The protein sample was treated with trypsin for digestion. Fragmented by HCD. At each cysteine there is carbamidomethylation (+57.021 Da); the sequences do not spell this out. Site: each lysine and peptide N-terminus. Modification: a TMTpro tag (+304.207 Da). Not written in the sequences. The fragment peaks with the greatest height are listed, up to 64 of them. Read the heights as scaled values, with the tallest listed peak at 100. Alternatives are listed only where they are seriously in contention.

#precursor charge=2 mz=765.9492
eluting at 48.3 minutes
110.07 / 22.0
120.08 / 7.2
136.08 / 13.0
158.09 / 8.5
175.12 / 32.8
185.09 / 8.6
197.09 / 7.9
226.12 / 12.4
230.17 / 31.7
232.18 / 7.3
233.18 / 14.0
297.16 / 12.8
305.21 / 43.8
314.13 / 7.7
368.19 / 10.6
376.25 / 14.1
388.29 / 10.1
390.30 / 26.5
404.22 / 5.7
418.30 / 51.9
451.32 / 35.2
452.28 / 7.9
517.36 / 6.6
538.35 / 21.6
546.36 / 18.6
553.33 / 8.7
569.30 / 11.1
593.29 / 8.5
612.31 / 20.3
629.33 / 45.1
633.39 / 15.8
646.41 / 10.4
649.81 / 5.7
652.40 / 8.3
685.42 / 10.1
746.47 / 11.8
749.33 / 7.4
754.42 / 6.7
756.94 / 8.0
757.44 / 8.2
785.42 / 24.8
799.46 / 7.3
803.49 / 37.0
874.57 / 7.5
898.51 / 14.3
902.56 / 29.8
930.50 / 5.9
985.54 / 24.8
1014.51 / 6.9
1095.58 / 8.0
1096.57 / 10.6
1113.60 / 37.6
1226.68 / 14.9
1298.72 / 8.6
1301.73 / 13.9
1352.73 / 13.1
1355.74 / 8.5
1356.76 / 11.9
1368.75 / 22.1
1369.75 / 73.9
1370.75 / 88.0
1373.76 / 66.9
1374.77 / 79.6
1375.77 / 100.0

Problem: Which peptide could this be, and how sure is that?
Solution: LQSLGVPGAAASR
Conf.: confident

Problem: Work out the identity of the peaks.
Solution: y1-NH3 158.09 | y1 175.12 | PGA internal 226.12 | PGAA internal 297.16 | intact tag 305.21 | PGAAA internal 368.19 | a1 390.30 | y4 404.22 | b1 418.30 | b2 546.36 | y7-NH3 612.31 | y7 629.33 | b3 633.39 | b4 746.47 | precursor-H2O²⁺ 756.94 | precursor-NH3²⁺ 757.44 | y9 785.42 | b5 803.49 | a6 874.57 | y10 898.51 | b6 902.56 | y11 985.54 | y12-H2O 1095.58 | y12-NH3 1096.57 | y12 1113.60

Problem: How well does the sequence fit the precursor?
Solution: By calculation the m/z is 765.9498, which means an error of -0.8 ppm.

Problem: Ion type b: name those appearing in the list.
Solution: b1, b2, b3, b4, b5 and b6.